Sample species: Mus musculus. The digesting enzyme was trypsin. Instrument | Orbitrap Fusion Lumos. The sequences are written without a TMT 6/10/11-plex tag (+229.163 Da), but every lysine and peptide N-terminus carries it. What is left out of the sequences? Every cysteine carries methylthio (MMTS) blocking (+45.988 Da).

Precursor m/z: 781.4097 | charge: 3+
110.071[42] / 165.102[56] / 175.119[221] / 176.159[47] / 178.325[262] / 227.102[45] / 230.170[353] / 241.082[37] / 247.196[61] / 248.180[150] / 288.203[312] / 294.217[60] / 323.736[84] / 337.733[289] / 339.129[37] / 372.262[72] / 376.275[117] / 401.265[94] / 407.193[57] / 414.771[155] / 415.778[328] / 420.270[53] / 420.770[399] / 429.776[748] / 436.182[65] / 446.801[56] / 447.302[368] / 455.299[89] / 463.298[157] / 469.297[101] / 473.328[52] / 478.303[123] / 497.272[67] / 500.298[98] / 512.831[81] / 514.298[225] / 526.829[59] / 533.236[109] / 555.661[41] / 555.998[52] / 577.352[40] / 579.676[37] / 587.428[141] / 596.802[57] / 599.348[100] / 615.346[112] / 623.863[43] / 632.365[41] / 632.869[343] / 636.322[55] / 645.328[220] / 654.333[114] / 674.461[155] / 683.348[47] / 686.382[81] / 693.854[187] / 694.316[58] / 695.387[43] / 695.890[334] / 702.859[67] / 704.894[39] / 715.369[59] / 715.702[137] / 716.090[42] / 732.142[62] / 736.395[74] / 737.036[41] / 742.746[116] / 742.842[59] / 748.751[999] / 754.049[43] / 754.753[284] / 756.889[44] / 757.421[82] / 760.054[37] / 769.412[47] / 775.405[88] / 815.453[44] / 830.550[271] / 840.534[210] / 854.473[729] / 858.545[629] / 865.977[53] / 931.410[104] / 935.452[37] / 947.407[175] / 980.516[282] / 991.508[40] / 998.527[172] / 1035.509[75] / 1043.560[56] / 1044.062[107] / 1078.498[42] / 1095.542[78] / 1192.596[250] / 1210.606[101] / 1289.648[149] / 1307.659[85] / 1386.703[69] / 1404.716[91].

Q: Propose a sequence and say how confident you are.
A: KSPSPPPDGS[Phospho]PAATPEIR, probability 99%

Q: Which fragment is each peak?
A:
175.119: y1
227.102: PE internal
230.170: intact tag
288.203: y2
294.217: b1++
337.733: b2++
407.193: PPPD internal
420.770: b4-H2O++
429.776: b4++
469.297: b5-H2O++
478.303: b5++
497.272: y4-NH3
514.298: y4
526.829: b6++
587.428: b1
596.802: y12-H3PO4++
615.346: y5
623.863: b8-H2O++
632.869: b8++
645.328: y13-H3PO4++
674.461: b2
686.382: y6
693.854: y14-H3PO4++
694.316: y13++
695.890: b10-H3PO4++
742.842: y14++
748.751: p-H3PO4+++
757.421: y7
775.405: p-H2O+++
815.453: b13-H3PO4++
830.550: a4
840.534: b4-H2O
854.473: y8
858.545: b4
865.977: b14-H3PO4++
980.516: y10-H3PO4
1078.498: y10
1095.542: y11-H3PO4
1192.596: y12-H3PO4
1289.648: y13-H3PO4
1386.703: y14-H3PO4

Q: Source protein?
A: Myc box-dependent-interacting protein 1 (Bin1, O08539), residues 295 to 312.

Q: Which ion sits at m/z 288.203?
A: Ion y2 is the peak at m/z 288.203: the last 2 residues (IR), charge 1+.

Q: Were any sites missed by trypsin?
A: Total missed: 1 (after K1).

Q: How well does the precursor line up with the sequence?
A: The error is -0.5 ppm relative to the theoretical m/z of 781.4101.